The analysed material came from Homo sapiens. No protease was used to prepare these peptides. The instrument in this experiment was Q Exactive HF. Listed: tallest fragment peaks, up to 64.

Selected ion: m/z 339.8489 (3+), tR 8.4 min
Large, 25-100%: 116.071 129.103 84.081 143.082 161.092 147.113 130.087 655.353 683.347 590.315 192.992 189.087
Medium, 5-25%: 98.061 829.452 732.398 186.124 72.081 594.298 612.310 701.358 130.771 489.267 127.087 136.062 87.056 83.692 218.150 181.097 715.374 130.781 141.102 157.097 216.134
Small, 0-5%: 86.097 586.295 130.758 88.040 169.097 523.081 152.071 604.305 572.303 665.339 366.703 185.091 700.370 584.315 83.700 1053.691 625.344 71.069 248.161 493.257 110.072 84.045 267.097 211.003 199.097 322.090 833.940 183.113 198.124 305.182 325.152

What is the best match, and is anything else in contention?
STPSRPSSAK
Assignment confidence: confident, 99%

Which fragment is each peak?
84.08 = imm K-NH3; 129.10 = y1-H2O; 130.09 = y1-NH3; 147.11 = y1; 161.09 = a2; 189.09 = b2; 218.15 = y2; 305.18 = y3; 366.70 = y7^2+; 489.27 = y5; 612.31 = internal PSRPSS; 715.37 = y7-NH3; 732.40 = y7; 829.45 = y8

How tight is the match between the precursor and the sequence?
Theoretical m/z = 339.8490, thus error = -0.2 ppm.

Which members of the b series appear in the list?
b2.

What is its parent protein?
Microtubule-associated protein RP/EB family member 2 (MAPRE2, Q15555), residues 216 to 225.